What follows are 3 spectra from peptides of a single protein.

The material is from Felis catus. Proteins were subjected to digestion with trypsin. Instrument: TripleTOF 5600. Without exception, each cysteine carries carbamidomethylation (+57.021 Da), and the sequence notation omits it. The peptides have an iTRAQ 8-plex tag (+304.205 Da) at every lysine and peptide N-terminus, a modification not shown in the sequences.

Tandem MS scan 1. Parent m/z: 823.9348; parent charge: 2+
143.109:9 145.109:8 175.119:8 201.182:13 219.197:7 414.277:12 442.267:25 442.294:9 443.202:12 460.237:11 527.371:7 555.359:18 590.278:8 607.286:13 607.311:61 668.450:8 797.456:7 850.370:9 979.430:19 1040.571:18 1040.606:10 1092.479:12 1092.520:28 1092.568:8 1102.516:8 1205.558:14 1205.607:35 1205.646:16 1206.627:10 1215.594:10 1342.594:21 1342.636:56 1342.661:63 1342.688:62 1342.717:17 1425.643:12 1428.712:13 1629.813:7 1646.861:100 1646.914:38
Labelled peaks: y1 = 175.119, y4 = 460.237, y5 = 607.311, y8 = 979.430, y9 = 1092.520, y10 = 1205.607, b1 = 442.267, b2 = 555.359, b3 = 668.450, b6 = 1040.571, y4-NH3 = 443.202, y5-NH3 = 590.278, a1 = 414.277, a2 = 527.371, precursor = 1646.861
Matches: {"HLIEQDFPGMR": "99%"}

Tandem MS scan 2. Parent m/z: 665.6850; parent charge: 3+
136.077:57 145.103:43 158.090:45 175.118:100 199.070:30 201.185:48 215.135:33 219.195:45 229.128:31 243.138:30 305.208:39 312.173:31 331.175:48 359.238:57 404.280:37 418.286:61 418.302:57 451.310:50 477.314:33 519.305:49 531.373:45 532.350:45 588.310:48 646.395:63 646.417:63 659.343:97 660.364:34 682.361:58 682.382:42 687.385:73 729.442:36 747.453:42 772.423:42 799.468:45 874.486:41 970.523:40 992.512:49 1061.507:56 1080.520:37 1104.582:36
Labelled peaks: y1 = 175.118, y3 = 359.238, y5 = 588.310, y6 = 659.343, y7 = 772.423, b1 = 418.302, b2 = 531.373, b3 = 646.417, b4 = 747.453, y1-NH3 = 158.090, y2-NH3 = 229.128, b4-H2O = 729.442
Matches: {"LLDTVDDM[+15.9949]LANDIAR": "99%"}

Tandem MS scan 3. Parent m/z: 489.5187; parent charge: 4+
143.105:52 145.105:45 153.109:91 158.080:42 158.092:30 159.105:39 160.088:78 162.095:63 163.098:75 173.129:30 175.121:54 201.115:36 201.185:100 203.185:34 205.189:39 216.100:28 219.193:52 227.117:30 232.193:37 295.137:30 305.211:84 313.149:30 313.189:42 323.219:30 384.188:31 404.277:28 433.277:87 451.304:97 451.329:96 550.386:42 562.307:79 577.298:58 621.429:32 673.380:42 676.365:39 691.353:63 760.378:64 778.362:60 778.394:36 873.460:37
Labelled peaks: y2 = 550.386, y3 = 621.429, b1 = 433.277, b2 = 562.307, b3 = 691.353, b4 = 778.394, b4-H2O = 760.378, b5-H2O = 873.460, internal PSQ = 313.149, internal PSQA = 384.188, whole tag = 305.211
Matches: {"QEESLMPSQAVK": "99%"}

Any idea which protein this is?
EH domain-containing protein 1 (MAP4K2, A0ABI8AQW1).

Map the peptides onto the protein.
HLIEQDFPGMR (91-101), LLDTVDDMLANDIAR (392-406), QEESLMPSQAVK (413-424).

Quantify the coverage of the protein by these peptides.
38 of its 548 residues (7%).